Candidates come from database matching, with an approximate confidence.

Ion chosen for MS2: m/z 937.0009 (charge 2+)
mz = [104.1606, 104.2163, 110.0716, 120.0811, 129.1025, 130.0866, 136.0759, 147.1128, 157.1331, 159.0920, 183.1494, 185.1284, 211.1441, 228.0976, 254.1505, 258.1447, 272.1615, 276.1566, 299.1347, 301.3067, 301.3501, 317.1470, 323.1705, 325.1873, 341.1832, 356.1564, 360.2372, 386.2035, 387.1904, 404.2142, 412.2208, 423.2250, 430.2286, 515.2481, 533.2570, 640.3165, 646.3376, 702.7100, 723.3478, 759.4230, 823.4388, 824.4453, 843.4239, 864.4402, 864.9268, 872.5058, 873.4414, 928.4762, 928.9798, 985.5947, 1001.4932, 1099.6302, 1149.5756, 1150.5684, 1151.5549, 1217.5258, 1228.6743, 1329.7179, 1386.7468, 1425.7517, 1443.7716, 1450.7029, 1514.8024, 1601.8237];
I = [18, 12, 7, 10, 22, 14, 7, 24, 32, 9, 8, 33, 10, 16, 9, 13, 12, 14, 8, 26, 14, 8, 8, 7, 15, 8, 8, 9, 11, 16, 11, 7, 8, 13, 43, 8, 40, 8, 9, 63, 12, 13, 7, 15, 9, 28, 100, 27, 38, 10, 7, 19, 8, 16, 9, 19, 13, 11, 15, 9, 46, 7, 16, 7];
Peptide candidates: {"ALSSAGGTENLILLEQEK": "almost certain"}
Modified residues: none | Calculated mass: 1871.9840 Da | Precursor error: +1.7 ppm | Explained intensity: 60% | Protein: Beta-adducin (Add2, Q9QYB8) | Position in protein: 319-336
Assigned peaks:
129.1025 → y1-H2O
130.0866 → y1-NH3
147.1128 → y1
157.1331 → a2
185.1284 → b2
254.1505 → b3-H2O
258.1447 → y2-H2O
272.1615 → b3
276.1566 → y2
341.1832 → b4-H2O
386.2035 → y3-H2O
387.1904 → y3-NH3
404.2142 → y3
412.2208 → b5-H2O
430.2286 → b5
515.2481 → y4-H2O
533.2570 → y4
646.3376 → y5
759.4230 → y6
872.5058 → y7
928.4762 → p-NH3++
928.9798 → p-NH3++ 13C
985.5947 → y8
1001.4932 → b11
1099.6302 → y9
1228.6743 → y10
1329.7179 → y11
1386.7468 → y12
1425.7517 → y13-H2O
1443.7716 → y13
1514.8024 → y14
1601.8237 → y15

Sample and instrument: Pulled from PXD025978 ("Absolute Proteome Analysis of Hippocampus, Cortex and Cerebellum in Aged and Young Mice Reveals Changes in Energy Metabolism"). Source species: Mus musculus. Sample details: strain: C57BL/10J; extract: SDS lysate, MED FASP LysC and trypsin digest. Peptides were produced with trypsin as the protease. Which instrument and fragmentation? Q Exactive HF and HCD.